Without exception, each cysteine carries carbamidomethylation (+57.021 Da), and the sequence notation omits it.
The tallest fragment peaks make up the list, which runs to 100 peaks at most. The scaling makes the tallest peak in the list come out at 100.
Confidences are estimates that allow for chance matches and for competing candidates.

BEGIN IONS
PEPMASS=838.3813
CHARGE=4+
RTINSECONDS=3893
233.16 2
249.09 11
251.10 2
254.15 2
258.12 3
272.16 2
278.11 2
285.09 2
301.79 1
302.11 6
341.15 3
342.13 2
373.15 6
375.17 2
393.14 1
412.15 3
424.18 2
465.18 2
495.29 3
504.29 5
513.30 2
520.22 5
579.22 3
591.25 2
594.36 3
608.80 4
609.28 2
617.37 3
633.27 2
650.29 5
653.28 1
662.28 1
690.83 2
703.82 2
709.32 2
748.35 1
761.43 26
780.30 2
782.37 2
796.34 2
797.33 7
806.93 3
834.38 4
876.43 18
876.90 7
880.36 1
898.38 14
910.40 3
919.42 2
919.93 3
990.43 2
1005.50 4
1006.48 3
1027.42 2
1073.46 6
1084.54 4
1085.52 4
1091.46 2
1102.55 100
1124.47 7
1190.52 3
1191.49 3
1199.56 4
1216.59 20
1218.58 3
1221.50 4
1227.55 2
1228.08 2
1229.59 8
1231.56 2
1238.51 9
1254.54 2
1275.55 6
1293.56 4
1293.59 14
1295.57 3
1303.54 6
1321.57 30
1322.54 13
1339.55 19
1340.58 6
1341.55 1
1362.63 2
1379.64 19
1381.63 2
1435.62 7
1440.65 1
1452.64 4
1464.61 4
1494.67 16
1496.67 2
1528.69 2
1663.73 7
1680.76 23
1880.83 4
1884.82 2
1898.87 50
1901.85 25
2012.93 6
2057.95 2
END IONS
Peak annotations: 504.29 y4 | 617.37 y5 +L | 761.43 y7 +GS | 1005.50 y9 +ED | 1102.55 y10 +P | 1216.59 y11 +N | 608.80 y11 2+ | 1379.64 y12 +Y | 1494.67 y13 +D | 1680.76 y14 +W | 1898.87 y16 +FA | 1006.48 y17 2+ +I | 249.09 b2 +TM[Oxidation] | 412.15 b3 +Y | 797.33 b6 +FTH | 898.38 b7 +T | 1124.47 b9 +PE | 1238.51 b10 +N | 1339.55 b11 +T | 1452.64 b12 +I | 1295.57 b21 2+ | 1084.54 y10-H2O | 1085.52 y10-NH3 | 1199.56 y11-NH3 | 1362.63 y12-NH3 | 1663.73 y14-NH3 | 1880.83 y16-H2O | 1218.58 y21-NH3 2+ | 834.38 b7-CH4SO | 880.36 b7-H2O | 1221.50 b10-NH3 | 1321.57 b11-H2O | 1322.54 b11-NH3 | 1435.62 b12-NH3 | 919.93 b15-H2O 2+ | 258.12 AW internal | 278.11 YN internal | 302.11 WD internal | 341.15 PEN internal | 342.13 PED internal | 373.15 AWD internal | 375.17 YNP internal | 393.14 DYN internal | 465.18 WDY internal | 520.22 FAWD internal | 579.22 WDYN internal
Possible peptides:
* TM[Oxidation]YFTHTPENTIFAWDYNPEDGSLSNKR | 99%
Theoretical neutral mass: 3349.4986 Da
Error: -0.7 ppm
Bonds covered: 17 of 27
Precursor neutral mass: 3349.496 Da
Order not fixed by the main ion series: T1-M2, F4-H6, P8-E9, F13-A14, E20-D21, G22-S23, S25-R28
Another precursor seems to contribute: VATLAGVPNYSFPGTELYSSHM[Oxidation]R/3 at m/z 838.41, with 272.16 b3 | 513.30 b6 | 796.34 y6 | 1293.59 y11 | 1440.65 y12 | 1901.85 y16

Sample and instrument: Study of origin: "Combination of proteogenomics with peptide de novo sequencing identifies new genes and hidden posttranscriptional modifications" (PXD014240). Derived from Sordaria macrospora. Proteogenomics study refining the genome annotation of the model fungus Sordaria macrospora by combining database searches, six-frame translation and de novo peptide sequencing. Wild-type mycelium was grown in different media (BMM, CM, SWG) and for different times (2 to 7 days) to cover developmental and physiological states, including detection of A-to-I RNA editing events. Sample details: strain: R19027 (wild type); genotype: wild type; genome: PRJNA391581; material: mycelium; time: 7 days; medium: BMM liquid medium; method: trypsin digestion, pH 8. Proteolysis: trypsin.